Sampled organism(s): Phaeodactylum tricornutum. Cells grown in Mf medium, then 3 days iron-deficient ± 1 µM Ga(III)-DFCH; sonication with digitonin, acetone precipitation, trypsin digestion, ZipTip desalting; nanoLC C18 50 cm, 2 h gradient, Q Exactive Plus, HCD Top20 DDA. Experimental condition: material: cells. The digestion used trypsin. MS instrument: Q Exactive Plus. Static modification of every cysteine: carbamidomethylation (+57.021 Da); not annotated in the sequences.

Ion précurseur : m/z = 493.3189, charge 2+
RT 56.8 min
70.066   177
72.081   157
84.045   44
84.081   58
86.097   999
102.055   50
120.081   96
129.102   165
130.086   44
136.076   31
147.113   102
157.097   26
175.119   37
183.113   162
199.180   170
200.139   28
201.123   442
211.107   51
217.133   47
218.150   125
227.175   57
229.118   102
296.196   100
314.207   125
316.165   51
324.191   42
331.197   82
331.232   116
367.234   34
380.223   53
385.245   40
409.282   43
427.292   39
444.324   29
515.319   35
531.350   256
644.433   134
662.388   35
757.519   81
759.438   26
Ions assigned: 72.081: imm. V | 84.045: imm. E-H2O | 84.081: imm. K-NH3 | 86.097: imm. L/I | 102.055: a_1 | 129.102: y_1-H2O | 130.086: y_1-NH3 | 147.113: y_1 | 199.180: int(LI-CO) | 200.139: y_2-H2O | 201.123: a_2 | 211.107: b_2-H2O | 218.150: y_2 | 227.175: int(LI) | 229.118: b_2 | 314.207: a_3 | 324.191: b_3-H2O | 331.232: y_3 | 385.245: int(SILA) | 427.292: y_4-NH3 | 531.350: y_5 | 644.433: y_6 | 757.519: y_7
Rank 1: EVLISILAK, almost certain, 99%
Monoisotopic mass: 984.6219 Da
Error: +1.3 ppm
Share of listed intensity explained: 76%
Bond coverage: 6 of 8
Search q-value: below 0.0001
Protein match: Translocator of the inner chloroplast envelope membrane 110k (Tic110, B7GEF3)
Location: 533-541
Organism: Phaeodactylum tricornutum
Neutral mass: 984.623 Da
Order taken from the database: E1-V2, S5-I6